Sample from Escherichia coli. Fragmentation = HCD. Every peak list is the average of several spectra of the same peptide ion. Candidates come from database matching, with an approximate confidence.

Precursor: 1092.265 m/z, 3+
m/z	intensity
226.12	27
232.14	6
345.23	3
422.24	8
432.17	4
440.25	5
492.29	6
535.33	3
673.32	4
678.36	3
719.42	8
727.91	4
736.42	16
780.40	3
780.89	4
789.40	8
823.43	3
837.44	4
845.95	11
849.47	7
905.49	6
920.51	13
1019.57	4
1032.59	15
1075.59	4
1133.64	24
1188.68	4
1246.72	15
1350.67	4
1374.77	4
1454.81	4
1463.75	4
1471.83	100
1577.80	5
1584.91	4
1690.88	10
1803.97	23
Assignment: SSQEAGIGIIHQELNLIPQLTIAENIFLGR
Conf.: confident, 99%
Close rivals: n/a
Mods: none
Elemental formula: C146H240N40O45
Theoretical neutral mass: 3273.7721 Da
Matched intensity: 85%
Assignments:
| m/z | ion |
|---|---|
| 226.12 | int. PQ |
| 232.14 | y2 |
| 345.23 | y3 |
| 432.17 | b4 |
| 440.25 | int. PQLT |
| 492.29 | y4 |
| 673.32 | b7 |
| 719.42 | y6 |
| 727.91 | y13-NH3(2+) |
| 736.42 | y13(2+) |
| 780.40 | b15-H2O(2+) |
| 780.89 | b15-NH3(2+) |
| 789.40 | b15(2+) |
| 837.44 | b16-NH3(2+) |
| 845.95 | b16(2+) |
| 1032.59 | y9 |
| 1133.64 | y10 |
| 1246.72 | y11 |
| 1350.67 | b13 |
| 1374.77 | y12 |
| 1454.81 | y13-NH3 |
| 1463.75 | b14 |
| 1471.83 | y13 |
| 1577.80 | b15 |
| 1584.91 | y14 |
| 1690.88 | b16 |
| 1803.97 | b17 |